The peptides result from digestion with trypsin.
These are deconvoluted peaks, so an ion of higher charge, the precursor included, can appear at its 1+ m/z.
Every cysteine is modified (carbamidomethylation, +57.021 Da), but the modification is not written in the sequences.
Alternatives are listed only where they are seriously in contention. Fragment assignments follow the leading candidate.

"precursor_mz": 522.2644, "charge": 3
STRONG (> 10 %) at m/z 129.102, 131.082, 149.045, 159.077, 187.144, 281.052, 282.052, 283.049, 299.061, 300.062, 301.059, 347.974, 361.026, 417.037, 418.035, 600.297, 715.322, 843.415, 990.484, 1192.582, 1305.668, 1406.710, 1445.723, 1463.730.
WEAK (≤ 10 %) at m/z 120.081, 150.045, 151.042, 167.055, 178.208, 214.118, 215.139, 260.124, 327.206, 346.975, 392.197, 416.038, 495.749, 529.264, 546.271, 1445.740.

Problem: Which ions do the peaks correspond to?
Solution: y3 +NMK 392.197, y5 +AH 600.297, y6 +N(deam) 715.322, y7 +K 843.415, y8 +F 990.484, y8^2+ 495.749, y9^2+ +T 546.271, y10 +T 1192.582, y11 +I 1305.668, y12 +T 1406.710, y13 +G 1463.730, b2 +TG 159.077, b3 +T 260.124, y1-18 129.102, y13-18 1445.723, a2 131.082, TI-28 internal 187.144, TI internal 215.139, imm F 120.081

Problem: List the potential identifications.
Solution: TGTITTFKN(deam)AHNMK [0.99]

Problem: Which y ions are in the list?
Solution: y3, y5, y6, y7, y8, y9, y10, y11, y12 and y13.

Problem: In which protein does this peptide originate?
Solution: Translation elongation factor 2 (LOC118265757, A0A9R0CZA2, Spodoptera frugiperda), residues 468 to 481; it is shared, with other genes numbering 3.